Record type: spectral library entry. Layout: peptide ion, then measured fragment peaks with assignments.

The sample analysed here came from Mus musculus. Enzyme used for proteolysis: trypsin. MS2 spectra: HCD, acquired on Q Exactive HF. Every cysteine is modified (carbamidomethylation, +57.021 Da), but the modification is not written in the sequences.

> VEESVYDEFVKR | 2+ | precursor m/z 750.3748
  120.081[5] <immonium F>
  129.102[10]
  136.076[15] <immonium Y>
  159.113[10] <int. SV-CO>
  175.119[42] <y1>
  183.113[6]
  187.108[5] <int. SV>
  199.072[10] <int. ES-H2O>
  201.123[77] <a2>
  217.082[6] <int. ES>
  229.118[78] <b2>
  241.082[8] <int. EE-H2O>
  259.093[12] <int. EE>
  279.098[5] <int. YD>
  286.187[7] <y2-NH3>
  298.140[10]
  303.214[11] <y2>
  310.103[8]
  328.114[15] <int. EES-H2O>
  346.125[7] <int. EES>
  358.161[12] <b3>
  381.177[7]
  399.188[5]
  402.282[8] <y3>
  408.140[6] <int. YDE>
  409.172[6]
  427.183[22] <b4-H2O>
  445.193[8] <b4>
  478.746[7] <y7++>
  549.351[24] <y4>
  660.384[5] <y5-H2O>
  678.394[55] <y5>
  793.421[45] <y6>
  939.460[5] <y7-NH3>
  956.484[100] <y7>
  1055.554[27] <y8>
  1142.585[41] <y9>
  1253.617[9] <y10-H2O>
  1271.628[32] <y10>
  1400.670[5] <y11>
P(correct): 0.99